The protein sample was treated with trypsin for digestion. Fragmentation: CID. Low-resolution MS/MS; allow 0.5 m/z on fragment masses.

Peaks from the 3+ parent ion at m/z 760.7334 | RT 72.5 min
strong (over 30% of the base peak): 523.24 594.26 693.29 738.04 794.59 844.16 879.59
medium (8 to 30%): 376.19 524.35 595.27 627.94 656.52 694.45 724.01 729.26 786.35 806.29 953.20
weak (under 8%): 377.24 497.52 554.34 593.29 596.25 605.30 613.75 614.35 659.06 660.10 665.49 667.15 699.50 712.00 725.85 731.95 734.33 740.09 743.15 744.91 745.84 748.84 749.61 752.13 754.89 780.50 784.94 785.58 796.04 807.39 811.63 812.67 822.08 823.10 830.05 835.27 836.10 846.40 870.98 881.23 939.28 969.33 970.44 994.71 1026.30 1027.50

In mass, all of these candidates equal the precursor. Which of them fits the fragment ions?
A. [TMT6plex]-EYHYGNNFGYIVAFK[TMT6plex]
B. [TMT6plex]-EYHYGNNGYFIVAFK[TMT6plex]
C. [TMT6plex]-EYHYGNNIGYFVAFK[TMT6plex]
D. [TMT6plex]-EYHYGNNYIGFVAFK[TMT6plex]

A - [TMT6plex]-EYHYGNNFGYIVAFK[TMT6plex]. The b and y ion matches total 19 for A, 15 for B, 13 for C and 13 for D.

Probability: 99%
Fragment assignments: 376.19 (y1), 377.24 (y1 isotope), 523.24 (y2), 524.35 (y2 isotope), 554.34 (b7++), 594.26 (y3), 595.27 (y3 isotope), 627.94 (b8++), 656.52 (b9++), 693.29 (y4), 694.45 (y4 isotope), 738.04 (b10++), 794.59 (b11++), 806.29 (y5), 807.39 (y5 isotope), 844.16 (b12++), 879.59 (b13++), 953.20 (b14++)